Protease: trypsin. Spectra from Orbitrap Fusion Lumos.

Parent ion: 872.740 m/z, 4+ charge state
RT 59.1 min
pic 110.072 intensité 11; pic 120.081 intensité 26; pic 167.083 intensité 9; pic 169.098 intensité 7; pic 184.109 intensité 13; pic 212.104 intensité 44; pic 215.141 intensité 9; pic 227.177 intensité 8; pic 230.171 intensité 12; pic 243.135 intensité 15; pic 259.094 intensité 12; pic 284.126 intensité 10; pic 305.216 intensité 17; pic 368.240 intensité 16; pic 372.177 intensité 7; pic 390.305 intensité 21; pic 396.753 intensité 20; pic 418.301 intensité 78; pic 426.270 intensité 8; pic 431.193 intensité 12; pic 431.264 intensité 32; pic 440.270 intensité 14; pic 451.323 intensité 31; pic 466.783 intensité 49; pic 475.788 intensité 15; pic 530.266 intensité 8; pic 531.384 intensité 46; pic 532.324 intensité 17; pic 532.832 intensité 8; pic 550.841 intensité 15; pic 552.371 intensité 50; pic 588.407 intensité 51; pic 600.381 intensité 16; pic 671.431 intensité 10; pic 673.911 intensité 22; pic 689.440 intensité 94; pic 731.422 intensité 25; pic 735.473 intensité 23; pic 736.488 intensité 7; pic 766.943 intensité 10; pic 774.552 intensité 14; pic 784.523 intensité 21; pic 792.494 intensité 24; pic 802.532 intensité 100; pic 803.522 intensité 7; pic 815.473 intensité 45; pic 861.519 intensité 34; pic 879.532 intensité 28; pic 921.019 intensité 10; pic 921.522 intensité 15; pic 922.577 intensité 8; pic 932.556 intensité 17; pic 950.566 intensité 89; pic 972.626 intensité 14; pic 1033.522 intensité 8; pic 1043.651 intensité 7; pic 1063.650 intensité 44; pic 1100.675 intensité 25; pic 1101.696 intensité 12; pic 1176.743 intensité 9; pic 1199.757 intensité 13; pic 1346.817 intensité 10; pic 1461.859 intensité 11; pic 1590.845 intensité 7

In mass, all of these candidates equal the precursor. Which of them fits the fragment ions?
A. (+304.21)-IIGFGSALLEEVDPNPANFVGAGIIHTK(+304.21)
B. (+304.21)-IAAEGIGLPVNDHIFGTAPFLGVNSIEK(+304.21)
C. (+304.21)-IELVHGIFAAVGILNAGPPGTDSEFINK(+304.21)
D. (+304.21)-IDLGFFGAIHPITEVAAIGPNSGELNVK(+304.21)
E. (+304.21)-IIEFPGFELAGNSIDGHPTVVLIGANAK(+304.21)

The answer is A. A count of matched b and y ions gives 20 for A, 2 for B, 2 for C, 2 for D and 3 for E.

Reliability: strong
Assignments:
- y1, 451.323
- y2, 552.371
- y3, 689.440
- y6, 972.626
- y7, 1043.651
- y8, 1100.675
- y8++, 550.841
- y9, 1199.757
- y9++, 600.381
- y10, 1346.817
- y10++, 673.911
- b1, 418.301
- b2, 531.384
- b3, 588.407
- b4, 735.473
- b5, 792.494
- b6, 879.532
- b7, 950.566
- b8, 1063.650
- b9, 1176.743
- b6-H2O, 861.519
- b7-H2O, 932.556
- a1, 390.305
- a7, 922.577
- PA internal, 169.098
- PN-CO internal, 184.109
- PN internal, 212.104
- LE-CO internal, 215.141
- LL internal, 227.177
- LE internal, 243.135
- EE internal, 259.094
- LEE internal, 372.177
- imm(H), 110.072
- imm(F), 120.081
- intact tag, 305.216